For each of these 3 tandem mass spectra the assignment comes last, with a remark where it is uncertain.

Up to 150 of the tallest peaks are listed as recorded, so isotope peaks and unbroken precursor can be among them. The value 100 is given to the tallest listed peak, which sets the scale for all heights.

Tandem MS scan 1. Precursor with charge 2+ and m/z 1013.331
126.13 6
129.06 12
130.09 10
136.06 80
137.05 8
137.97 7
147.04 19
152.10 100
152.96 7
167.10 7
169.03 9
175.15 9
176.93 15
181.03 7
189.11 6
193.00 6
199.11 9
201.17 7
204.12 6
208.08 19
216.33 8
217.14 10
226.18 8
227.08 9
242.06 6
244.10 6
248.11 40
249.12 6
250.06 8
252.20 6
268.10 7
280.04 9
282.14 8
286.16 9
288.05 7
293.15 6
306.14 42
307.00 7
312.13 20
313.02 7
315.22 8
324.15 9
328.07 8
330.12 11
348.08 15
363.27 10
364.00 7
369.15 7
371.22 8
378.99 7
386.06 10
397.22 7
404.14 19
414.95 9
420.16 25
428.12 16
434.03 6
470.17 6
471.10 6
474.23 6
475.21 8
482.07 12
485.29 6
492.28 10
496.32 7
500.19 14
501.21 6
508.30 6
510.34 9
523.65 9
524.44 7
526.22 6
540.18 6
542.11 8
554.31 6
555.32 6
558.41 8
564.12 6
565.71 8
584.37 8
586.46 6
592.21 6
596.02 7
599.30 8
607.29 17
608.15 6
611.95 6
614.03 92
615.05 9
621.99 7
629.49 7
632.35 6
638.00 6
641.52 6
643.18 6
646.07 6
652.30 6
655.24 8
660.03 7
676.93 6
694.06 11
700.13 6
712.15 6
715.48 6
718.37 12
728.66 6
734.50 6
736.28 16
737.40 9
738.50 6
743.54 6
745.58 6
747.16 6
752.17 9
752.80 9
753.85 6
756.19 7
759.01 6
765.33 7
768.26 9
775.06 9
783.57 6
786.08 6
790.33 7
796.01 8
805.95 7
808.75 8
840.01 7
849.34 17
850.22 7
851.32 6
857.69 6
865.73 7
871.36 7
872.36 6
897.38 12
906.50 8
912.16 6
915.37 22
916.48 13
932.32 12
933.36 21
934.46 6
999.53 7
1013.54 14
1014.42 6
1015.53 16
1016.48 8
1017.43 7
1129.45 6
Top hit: ESS[Phospho]ES[Phospho]T[Phospho]NTTIEDEDTK [very weak, 20%] or ESS[Phospho]ES[Phospho]TNTT[Phospho]IEDEDTK [very weak, 10%] or ESS[Phospho]ESTNT[Phospho]T[Phospho]IEDEDTK [very weak, 10%] or ESS[Phospho]ES[Phospho]TNT[Phospho]TIEDEDTK [very weak, 5%]
The doubt is over which residue is modified.
Fragment matches (best match):
- y2, 248.11
- y8-NH3, 933.36
- y1, 147.04
- y7, 849.34
- y5, 607.29
- y6, 736.28
- y1-H2O, 129.06
- b2, 217.14
- y4, 492.28
- y3, 363.27
- y6 isotope, 737.40
- b2-H2O, 199.11
- b3-H3PO4, 286.16
- y4-NH3, 475.21
- y7 isotope, 850.22
- y8-NH3 isotope, 934.46
- y5 isotope, 608.15
- a2, 189.11

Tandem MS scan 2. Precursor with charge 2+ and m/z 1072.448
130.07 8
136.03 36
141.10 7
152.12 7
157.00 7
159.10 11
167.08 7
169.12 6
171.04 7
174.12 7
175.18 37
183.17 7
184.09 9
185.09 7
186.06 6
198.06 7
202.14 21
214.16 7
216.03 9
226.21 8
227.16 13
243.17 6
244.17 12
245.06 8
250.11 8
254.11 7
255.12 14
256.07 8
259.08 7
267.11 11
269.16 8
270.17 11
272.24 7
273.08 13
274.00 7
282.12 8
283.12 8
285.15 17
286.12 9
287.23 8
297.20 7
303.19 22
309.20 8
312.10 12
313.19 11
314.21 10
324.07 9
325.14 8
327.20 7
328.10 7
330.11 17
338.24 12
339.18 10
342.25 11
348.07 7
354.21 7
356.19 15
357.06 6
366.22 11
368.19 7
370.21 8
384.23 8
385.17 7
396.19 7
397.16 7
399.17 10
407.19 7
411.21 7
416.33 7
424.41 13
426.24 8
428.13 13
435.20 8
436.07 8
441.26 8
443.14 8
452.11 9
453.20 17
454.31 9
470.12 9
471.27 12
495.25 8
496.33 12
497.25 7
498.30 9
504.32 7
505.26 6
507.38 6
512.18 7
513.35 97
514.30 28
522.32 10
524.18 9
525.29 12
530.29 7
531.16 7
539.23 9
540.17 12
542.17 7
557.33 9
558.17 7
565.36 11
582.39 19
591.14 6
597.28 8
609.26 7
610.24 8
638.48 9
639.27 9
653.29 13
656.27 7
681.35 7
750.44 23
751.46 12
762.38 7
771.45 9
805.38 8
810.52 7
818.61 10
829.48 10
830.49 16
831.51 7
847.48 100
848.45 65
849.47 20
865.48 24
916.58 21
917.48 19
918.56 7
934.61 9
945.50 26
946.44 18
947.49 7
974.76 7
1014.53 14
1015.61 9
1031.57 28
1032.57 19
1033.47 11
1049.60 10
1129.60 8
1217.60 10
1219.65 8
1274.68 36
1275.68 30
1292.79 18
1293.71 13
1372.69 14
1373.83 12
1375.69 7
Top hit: NSAGGTS[Phospho]VGWDSPPAS[Phospho]PLQR [moderate, 65%] or NSAGGTSVGWDS[Phospho]PPAS[Phospho]PLQR [very weak, 25%] or NSAGGT[Phospho]SVGWDSPPAS[Phospho]PLQR [very weak, 5%]
The doubt is over which residue is modified.
Fragment matches (best match):
- y8-H3PO4, 847.48
- y4, 513.35
- y7, 848.45
- y1, 175.18
- y4 isotope, 514.30
- y8, 945.50
- y7-H3PO4, 750.44
- y2, 303.19
- b2, 202.14
- y7 isotope, 849.47
- y5-H3PO4, 582.39
- y9, 1032.57
- y8 isotope, 946.44
- b4, 330.11
- b3-H2O, 255.12
- y12-H2O, 1372.69
- y9-H2O or b11-H3PO4, 1014.53
- b3, 273.08
- b4-H2O, 312.10
- b6-NH3, 471.27
- y12-H2O isotope, 1373.83
- y4-NH3, 496.33
- imm. W, 159.10
- y9 isotope, 1033.47
- y10-H3PO4, 1049.60
- b7-H3PO4, 557.33
- b2-H2O, 184.09
- y9-H3PO4, 934.61
- b5-NH3, 370.21
- y10-H2O, 1129.60
- b8-H3PO4, 656.27
- a2, 174.12
- y3, 416.33

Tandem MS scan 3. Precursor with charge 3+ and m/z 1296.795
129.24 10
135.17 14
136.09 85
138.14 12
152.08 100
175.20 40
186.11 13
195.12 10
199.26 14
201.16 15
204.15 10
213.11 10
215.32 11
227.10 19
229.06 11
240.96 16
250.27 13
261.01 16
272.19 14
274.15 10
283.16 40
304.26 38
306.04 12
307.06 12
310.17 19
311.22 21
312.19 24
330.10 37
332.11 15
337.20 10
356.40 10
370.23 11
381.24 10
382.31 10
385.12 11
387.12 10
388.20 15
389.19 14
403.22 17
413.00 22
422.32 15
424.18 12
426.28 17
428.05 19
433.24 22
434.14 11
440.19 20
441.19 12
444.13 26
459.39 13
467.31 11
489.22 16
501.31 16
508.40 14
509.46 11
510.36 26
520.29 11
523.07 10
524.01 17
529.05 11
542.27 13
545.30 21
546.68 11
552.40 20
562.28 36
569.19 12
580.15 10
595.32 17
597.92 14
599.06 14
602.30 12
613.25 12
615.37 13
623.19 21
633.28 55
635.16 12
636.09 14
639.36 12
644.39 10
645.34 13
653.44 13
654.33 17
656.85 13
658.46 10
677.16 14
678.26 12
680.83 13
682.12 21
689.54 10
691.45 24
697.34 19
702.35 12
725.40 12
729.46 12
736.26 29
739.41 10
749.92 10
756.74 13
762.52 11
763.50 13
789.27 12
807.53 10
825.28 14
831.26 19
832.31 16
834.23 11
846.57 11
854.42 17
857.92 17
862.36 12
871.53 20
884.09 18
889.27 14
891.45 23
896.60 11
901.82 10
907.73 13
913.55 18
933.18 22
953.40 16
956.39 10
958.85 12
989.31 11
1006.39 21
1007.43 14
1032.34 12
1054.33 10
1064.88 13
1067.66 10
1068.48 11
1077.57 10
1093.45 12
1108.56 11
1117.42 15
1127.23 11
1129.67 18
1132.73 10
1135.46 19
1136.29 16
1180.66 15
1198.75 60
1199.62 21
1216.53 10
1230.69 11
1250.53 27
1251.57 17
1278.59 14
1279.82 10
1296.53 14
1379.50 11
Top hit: unassigned

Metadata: In terms of species, the sample is from Mus musculus. MS/MS acquired on Orbitrap Fusion Lumos. Fragment masses are of low resolution, good to about 0.5 m/z.